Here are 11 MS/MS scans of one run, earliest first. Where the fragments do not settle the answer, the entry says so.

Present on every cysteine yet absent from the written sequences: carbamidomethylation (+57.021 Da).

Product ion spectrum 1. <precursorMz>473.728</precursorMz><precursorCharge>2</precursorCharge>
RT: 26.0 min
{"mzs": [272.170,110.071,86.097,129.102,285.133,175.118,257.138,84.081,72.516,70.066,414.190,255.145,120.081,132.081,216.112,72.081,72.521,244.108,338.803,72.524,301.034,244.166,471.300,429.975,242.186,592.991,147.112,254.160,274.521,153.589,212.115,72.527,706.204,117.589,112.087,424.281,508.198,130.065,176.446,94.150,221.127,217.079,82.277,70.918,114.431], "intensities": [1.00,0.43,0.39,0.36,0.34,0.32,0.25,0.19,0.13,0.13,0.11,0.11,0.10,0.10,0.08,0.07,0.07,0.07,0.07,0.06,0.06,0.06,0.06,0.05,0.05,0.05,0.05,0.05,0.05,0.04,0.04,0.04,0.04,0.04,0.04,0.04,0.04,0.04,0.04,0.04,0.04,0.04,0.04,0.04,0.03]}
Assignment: HFFGADPR
Estimated probability: 80%
Competing matches: anything else [20%]
Assignments: 272.170 is y_2; 110.071 is immonium H; 285.133 is b_2; 175.118 is y_1; 257.138 is a_2; 70.066 is immonium P; 414.190 is b_3-H2O; 255.145 is y_2-NH3; 120.081 is immonium F; 254.160 is y_2-H2O; 112.087 is immonium R-NH3

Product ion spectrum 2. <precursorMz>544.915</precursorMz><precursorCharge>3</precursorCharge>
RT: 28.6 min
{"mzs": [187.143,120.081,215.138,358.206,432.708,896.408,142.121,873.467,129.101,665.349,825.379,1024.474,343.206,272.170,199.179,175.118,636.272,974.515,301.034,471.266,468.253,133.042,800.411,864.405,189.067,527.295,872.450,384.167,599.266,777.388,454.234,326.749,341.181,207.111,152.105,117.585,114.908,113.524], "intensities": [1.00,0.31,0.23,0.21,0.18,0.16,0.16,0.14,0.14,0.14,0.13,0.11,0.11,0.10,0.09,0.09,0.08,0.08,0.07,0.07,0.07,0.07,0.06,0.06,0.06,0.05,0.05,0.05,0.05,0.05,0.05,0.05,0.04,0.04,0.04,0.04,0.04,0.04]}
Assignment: TIFSCQACGHQAPR
Estimated probability: 99%
Competing matches: none found
Assignments: 187.143 is a_2; 120.081 is immonium F; 215.138 is b_2; 896.408 is y_8; 665.349 is y_6; 825.379 is y_7; 1024.474 is y_9; 343.206 is y_3; 272.170 is y_2; 175.118 is y_1; 636.272 is y_11²⁺; 471.266 is y_4; 133.042 is immonium C(cam); 454.234 is y_4-NH3

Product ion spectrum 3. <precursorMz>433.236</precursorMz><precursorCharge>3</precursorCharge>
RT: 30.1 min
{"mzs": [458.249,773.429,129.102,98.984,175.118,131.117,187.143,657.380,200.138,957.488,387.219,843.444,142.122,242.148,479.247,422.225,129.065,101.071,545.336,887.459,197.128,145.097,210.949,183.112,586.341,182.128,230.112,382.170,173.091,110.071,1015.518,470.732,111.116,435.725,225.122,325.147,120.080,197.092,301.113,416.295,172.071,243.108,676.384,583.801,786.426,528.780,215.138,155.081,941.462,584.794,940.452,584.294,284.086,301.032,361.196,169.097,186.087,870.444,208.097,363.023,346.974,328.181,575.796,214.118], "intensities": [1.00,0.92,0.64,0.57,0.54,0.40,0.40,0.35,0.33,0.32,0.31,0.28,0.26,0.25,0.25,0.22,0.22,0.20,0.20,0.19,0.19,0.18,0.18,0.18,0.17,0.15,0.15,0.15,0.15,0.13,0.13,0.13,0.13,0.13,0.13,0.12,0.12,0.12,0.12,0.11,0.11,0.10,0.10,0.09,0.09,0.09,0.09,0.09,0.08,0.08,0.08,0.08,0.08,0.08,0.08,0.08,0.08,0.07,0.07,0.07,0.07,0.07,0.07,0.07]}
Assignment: IQVNGEAKPWR
Estimated probability: 99%
Competing matches: none found
Assignments: 458.249 is y_3; 175.118 is y_1; 657.380 is y_5; 957.488 is y_8; 843.444 is y_7; 242.148 is b_2; 479.247 is y_8²⁺; 422.225 is y_7²⁺; 101.071 is immonium Q; 586.341 is y_4; 470.732 is y_8-NH3²⁺; 225.122 is b_2-NH3; 301.113 is internal NGE; 583.801 is y_10-H2O²⁺; 786.426 is y_6; 528.780 is y_9²⁺; 941.462 is y_8-NH3 isotope; 584.794 is y_10-NH3²⁺ isotope; 940.452 is y_8-NH3; 584.294 is y_10-NH3²⁺; 361.196 is y_2

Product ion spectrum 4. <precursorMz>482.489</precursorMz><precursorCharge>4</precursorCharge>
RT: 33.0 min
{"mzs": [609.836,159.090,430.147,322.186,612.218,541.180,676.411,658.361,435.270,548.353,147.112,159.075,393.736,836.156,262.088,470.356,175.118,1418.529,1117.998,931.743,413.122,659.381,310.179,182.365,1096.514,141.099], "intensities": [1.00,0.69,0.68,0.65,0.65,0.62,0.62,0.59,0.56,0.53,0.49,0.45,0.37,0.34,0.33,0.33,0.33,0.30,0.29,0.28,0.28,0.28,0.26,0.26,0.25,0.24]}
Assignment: HCDQAPPAHVRPDLWK
Estimated probability: 90%
Competing matches: none found
Assignments: 609.836 is y_10²⁺; 159.090 is immonium W; 612.218 is b_5; 541.180 is b_4; 658.361 is y_5; 147.112 is y_1; 262.088 is b_4-H2O²⁺; 413.122 is b_3

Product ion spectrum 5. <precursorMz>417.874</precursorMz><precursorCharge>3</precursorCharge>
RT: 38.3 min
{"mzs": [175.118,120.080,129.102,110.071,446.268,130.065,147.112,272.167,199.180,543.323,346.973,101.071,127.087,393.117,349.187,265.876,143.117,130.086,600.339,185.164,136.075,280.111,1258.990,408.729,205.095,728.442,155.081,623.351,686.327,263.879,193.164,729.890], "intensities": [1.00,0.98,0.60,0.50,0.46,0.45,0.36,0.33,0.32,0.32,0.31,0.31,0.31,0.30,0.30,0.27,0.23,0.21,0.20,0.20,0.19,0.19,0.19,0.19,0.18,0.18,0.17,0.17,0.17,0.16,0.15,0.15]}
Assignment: CFTATAGPGTLR
Estimated probability: 90%
Competing matches: none found
Assignments: 175.118 is y_1; 120.080 is immonium F; 446.268 is y_4; 272.167 is y_5²⁺; 543.323 is y_5; 600.339 is y_6; 280.111 is a_2

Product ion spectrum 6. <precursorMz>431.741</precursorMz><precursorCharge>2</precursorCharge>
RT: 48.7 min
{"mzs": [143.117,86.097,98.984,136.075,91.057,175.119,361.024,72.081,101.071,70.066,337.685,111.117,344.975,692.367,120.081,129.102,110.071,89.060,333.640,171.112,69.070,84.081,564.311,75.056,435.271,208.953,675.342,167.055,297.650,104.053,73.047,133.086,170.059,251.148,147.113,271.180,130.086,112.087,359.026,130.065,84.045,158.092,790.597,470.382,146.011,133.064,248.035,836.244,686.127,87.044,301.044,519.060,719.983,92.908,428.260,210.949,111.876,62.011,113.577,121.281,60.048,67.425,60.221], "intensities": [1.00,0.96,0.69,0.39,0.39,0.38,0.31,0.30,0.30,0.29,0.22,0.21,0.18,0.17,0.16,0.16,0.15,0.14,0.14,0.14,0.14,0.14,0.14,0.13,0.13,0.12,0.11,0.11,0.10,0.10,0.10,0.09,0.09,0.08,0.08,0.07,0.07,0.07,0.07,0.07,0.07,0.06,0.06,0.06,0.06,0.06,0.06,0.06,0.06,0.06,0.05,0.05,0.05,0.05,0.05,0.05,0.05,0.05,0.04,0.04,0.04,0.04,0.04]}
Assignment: GIQEFLR
Estimated probability: 95%
Competing matches: none found
Assignments: 143.117 is a_2; 86.097 is immonium L/I; 175.119 is y_1; 101.071 is immonium Q; 337.685 is y_5-H2O²⁺; 692.367 is y_5; 120.081 is immonium F; 171.112 is b_2; 564.311 is y_4; 435.271 is y_3; 675.342 is y_5-NH3; 271.180 is a_3; 112.087 is immonium R-NH3; 84.045 is immonium E-H2O; 158.092 is y_1-NH3

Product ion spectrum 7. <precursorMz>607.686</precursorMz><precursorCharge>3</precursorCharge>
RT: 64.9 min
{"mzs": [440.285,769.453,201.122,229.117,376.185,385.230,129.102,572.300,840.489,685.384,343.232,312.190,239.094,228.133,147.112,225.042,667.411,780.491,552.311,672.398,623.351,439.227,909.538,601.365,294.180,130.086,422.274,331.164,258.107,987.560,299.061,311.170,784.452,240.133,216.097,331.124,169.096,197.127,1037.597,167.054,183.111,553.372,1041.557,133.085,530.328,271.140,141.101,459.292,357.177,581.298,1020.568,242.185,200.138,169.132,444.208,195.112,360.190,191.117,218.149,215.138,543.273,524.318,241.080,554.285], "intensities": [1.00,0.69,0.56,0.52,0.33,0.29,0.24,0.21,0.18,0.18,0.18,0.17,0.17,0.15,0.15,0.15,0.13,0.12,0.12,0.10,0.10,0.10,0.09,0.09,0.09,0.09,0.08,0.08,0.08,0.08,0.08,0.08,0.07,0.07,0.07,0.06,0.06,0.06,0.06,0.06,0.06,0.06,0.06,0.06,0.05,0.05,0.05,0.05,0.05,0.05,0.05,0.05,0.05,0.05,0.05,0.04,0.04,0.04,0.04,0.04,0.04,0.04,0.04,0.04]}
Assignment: IKNTDIVQELNLPPVK
Estimated probability: 99%
Competing matches: none found
Assignments: 440.285 is y_4; 129.102 is y_1-H2O; 572.300 is b_5; 685.384 is b_6; 343.232 is y_3; 147.112 is y_1; 667.411 is y_6; 780.491 is y_7; 909.538 is y_8; 294.180 is internal PPV; 130.086 is y_1-NH3; 422.274 is y_4-H2O; 784.452 is b_7; 331.124 is internal NTD; 1037.597 is y_9; 553.372 is y_5; 1041.557 is b_9; 357.177 is internal VQE; 1020.568 is y_9-NH3; 242.185 is b_2; 444.208 is internal NTDI; 554.285 is b_5-H2O

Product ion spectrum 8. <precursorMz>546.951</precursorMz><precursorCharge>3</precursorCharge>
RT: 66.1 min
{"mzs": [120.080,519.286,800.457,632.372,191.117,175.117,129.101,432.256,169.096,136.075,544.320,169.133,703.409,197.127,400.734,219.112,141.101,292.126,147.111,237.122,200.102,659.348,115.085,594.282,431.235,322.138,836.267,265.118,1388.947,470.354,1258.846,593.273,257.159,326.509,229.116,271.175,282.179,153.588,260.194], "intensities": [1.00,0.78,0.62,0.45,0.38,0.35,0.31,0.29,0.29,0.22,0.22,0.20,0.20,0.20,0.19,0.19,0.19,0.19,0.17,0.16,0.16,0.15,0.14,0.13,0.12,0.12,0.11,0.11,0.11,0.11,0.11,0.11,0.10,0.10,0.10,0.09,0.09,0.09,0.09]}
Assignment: AFTYGAVEPALSGTVR
Estimated probability: 90%
Competing matches: none found
Assignments: 120.080 is immonium F; 519.286 is y_5; 800.457 is y_8; 632.372 is y_6; 191.117 is a_2; 175.117 is y_1; 432.256 is y_4; 169.096 is internal PA; 136.075 is immonium Y; 703.409 is y_7; 400.734 is y_8²⁺; 219.112 is b_2; 141.101 is internal PA-CO; 292.126 is internal YGA; 237.122 is internal TY-CO; 322.138 is internal TYG; 265.118 is internal TY; 593.273 is b_6-H2O; 257.159 is y_2-NH3; 229.116 is internal VE; 282.179 is internal PAL

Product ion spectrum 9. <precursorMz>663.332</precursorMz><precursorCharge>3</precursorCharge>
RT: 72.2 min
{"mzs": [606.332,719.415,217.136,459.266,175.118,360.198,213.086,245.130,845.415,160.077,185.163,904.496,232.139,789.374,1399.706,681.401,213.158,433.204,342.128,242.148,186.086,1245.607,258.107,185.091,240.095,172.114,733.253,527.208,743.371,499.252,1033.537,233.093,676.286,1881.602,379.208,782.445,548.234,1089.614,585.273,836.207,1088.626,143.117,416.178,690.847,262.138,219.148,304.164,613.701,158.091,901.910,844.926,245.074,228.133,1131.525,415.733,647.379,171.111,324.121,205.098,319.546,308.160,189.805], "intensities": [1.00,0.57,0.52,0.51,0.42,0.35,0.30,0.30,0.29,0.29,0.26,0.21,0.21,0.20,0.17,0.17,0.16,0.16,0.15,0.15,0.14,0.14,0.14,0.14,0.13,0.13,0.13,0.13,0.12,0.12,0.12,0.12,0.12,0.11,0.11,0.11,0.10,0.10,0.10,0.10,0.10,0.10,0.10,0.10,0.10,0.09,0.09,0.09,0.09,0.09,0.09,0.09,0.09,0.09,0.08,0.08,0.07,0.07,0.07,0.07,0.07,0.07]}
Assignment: MLIGAEQPDEGQIFVQGR
Estimated probability: 99%
Competing matches: none found
Assignments: 606.332 is y_5; 719.415 is y_6; 217.136 is a_2; 459.266 is y_4; 175.118 is y_1; 360.198 is y_3; 213.086 is internal PD; 245.130 is b_2; 904.496 is y_8; 232.139 is y_2; 342.128 is internal PDE; 242.148 is internal QI; 186.086 is internal GQ; 1245.607 is y_11; 258.107 is internal EQ; 185.091 is internal PD-CO; 240.095 is internal EQ-H2O; 527.208 is internal PDEGQ; 743.371 is b_7; 1033.537 is y_9; 143.117 is internal IG-CO; 158.091 is y_1-NH3; 245.074 is internal DE; 228.133 is internal VQ; 171.111 is internal IG
Looks chimeric with: IVIGAHPTVAELLQDEER, 3+, precursor 664.02. Ions: 213.158 is b_2; 433.204 is y_3; 676.286 is y_5; 789.374 is y_6; 1399.706 is y_12

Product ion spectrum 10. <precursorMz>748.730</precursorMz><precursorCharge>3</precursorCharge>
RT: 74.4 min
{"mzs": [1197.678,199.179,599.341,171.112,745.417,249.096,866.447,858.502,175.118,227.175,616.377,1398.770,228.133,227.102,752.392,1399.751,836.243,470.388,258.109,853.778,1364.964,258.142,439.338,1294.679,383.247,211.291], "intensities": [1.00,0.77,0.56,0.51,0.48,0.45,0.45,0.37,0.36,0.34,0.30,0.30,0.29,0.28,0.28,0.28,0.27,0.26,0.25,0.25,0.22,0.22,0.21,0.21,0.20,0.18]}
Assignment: VAVQEYGVSNPELLEALKER
Estimated probability: 90%
Competing matches: none found
Assignments: 1197.678 is y_10; 199.179 is internal LL-CO; 599.341 is y_10²⁺; 171.112 is b_2; 745.417 is y_6; 858.502 is y_7; 175.118 is y_1; 227.175 is internal LL; 616.377 is y_5; 228.133 is internal VQ; 227.102 is internal PE; 258.109 is internal QE; 258.142 is internal KE

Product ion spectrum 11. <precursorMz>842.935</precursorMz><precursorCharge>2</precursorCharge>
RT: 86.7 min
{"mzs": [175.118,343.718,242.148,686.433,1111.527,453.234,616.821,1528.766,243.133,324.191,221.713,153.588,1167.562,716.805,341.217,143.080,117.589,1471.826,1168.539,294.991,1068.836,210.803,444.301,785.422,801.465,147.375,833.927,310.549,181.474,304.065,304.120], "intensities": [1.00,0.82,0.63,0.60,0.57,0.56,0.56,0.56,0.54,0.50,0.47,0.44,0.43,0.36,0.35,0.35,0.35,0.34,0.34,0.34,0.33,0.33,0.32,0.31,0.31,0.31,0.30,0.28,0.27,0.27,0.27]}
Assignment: [Gln->pyro-Glu]-QVLESCLADLELRR
Estimated probability: 90%
Competing matches: none found
Assignments: 175.118 is y_1; 686.433 is y_5; 453.234 is b_4; 616.821 is y_10²⁺; 324.191 is b_3; 444.301 is y_3; 801.465 is y_6; 833.927 is prec-H2O²⁺

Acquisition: Species: Nitrospira moscoviensis. Sample conditions: run type: fraction series; strain: M-1; genome: NZ_CP011801.1; material: cells; medium: NOB mineral salts medium with nitrite; setting: membrane bioreactor, steady state; extract: soluble protein fraction, high pH reversed-phase fractionated; fraction: high pH fraction 5. Enzymatic digestion was performed using trypsin. Analysis was carried out on Q Exactive.